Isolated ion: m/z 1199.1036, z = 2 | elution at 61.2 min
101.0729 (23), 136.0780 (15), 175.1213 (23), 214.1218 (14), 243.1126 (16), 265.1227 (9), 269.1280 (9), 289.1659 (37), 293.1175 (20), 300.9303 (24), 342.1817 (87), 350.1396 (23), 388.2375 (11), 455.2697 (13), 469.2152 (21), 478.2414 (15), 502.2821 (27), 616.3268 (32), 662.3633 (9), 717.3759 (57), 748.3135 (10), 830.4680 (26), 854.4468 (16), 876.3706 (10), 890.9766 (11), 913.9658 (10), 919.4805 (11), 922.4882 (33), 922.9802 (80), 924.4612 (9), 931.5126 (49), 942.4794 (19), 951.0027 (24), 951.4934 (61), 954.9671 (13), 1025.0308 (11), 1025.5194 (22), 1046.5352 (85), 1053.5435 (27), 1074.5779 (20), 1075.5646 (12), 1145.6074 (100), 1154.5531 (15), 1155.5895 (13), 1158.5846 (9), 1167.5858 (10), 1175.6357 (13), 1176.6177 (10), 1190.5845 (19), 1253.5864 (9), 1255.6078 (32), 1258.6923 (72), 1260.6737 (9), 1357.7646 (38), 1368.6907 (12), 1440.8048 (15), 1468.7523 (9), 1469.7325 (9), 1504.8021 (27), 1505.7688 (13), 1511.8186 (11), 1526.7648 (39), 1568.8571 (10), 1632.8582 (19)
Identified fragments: 175.1213 [y1 +R]; 289.1659 [y2 +N]; 388.2375 [y3 +V]; 502.2821 [y4 +N]; 616.3268 [y5 +N]; 717.3759 [y6 +T]; 830.4680 [y7 +L]; 931.5126 [y8 +T]; 1046.5352 [y9 +D]; 1145.6074 [y10 +V]; 1258.6923 [y11 +I]; 1357.7646 [y12 +V]; 1504.8021 [y13 +M[Oxidation]]; 1632.8582 [y15 +GA]; 922.4882 [y17(2+) +PN]; 951.0027 [y18(2+) +G]; 293.1175 [b2 +YE]; 350.1396 [b3 +G]; 1440.8048 [y13-64]; 1568.8571 [y15-64]; 913.9658 [y17-17(2+)]; 942.4794 [y18-17(2+)]; 748.3135 [b7-17]; 876.3706 [b9-17]; 265.1227 [a2]; 1190.5845 [precursor-17(2+)]; 214.1218 [internal NV]; 243.1126 [internal NGA]; 269.1280 [internal GPN]; 136.0780 [imm Y]
Top hit: YEGFGPNGAM[Oxidation]VIVDTLTNNVNR
Confidence: very strong
Modified residues: oxidation on M10; Theoretical neutral mass: 2396.1431 Da; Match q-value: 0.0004; Neutral mass: 2396.193 Da; Order not fixed by the main ion series: Y1-E2, P6-N7, G8-A9

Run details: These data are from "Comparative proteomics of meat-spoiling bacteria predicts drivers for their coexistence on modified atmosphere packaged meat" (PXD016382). Conditions of this sample: material: bacterial cells; medium: meat simulation medium; time: exponential growth phase. Enzyme: trypsin. Instrument: Q Exactive HF-X (fragmentation by HCD).